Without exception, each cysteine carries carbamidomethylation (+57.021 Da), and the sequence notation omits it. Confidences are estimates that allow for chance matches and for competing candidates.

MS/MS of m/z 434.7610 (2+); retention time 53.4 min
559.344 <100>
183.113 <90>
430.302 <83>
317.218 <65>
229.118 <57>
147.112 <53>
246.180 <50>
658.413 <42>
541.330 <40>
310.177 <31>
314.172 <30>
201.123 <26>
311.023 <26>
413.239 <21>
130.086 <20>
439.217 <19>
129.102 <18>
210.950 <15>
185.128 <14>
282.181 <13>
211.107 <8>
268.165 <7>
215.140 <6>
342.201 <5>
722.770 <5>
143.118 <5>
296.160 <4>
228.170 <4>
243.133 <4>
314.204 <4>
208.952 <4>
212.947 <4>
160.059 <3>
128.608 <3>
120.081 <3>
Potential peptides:
#1 (pyro)-QVVELAVK | 99%
Mods: cyclisation to pyroglutamate on the N-terminus | Elemental formula: C40H69N9O12 | Backbone bonds with an ion: 6 of 7 | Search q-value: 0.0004 | Precursor neutral mass: 867.507 Da
Fragment matches:
y1	147.112
y2	246.180
y3	317.218
y4	430.302
y5	559.344
y6	658.413
b2	211.107
b3	310.177
b4	439.217
y1-H2O	129.102
y1-NH3	130.086
y2-H2O	228.170
y5-H2O	541.330
a2	183.113
a3	282.181
LA internal	185.128
VE-CO internal	201.123
EL-CO internal	215.140
VE internal	229.118
EL internal	243.133
ELA-H2O internal	296.160
ELA internal	314.172
VEL internal	342.201
VELA internal	413.239

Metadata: This one is from Homo sapiens. Sample conditions: strain: SK-N-AS; material: cell lysate; treatment: anti-V5 immunoprecipitation; time: 24 h after transfection; extract: V5 immunoprecipitate eluate; method: nanoLC C18, positive mode, DDA, Q Exactive. Proteins were subjected to digestion with trypsin.